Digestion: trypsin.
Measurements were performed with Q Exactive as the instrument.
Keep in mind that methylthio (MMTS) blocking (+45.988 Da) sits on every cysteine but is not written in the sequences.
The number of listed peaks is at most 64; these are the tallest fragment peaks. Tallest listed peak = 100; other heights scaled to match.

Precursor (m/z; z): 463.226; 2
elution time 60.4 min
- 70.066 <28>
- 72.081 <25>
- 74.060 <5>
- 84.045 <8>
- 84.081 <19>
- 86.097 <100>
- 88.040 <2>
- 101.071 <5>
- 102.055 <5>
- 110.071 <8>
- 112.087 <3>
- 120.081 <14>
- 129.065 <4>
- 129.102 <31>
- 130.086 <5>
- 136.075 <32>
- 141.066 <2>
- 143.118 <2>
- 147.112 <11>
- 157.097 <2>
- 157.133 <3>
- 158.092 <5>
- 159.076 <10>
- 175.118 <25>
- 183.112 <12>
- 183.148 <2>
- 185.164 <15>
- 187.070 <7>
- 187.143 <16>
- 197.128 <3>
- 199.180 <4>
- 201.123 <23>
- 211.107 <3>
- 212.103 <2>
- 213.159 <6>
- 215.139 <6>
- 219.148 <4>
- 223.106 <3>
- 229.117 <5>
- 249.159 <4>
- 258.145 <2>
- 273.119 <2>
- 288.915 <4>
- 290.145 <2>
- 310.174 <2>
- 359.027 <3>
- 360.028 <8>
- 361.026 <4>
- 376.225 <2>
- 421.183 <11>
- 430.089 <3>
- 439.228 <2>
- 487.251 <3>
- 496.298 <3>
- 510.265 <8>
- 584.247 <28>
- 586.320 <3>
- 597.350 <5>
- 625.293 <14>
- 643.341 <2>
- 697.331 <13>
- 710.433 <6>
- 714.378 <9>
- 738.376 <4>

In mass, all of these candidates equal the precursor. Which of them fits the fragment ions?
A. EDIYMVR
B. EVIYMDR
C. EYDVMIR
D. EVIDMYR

Chosen: B (EVIYMDR). Ion types: b and y; matched: 1 for A, 6 for B, 1 for C and 4 for D.

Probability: 0.99
Interpreted peaks:
175.12 y1 +R
290.15 y2 +D
421.18 y3 +M
584.25 y4 +Y
697.33 y5 +I
229.12 b2 +EV
158.09 y1-17
273.12 y2-17
211.11 b2-18
487.25 b4-18
102.06 a1
201.12 a2
185.16 VI-28 internal
213.16 VI internal
72.08 imm. V
84.05 imm. E-18
86.10 imm. L/I
88.04 imm. D
112.09 imm. R-17
136.08 imm. Y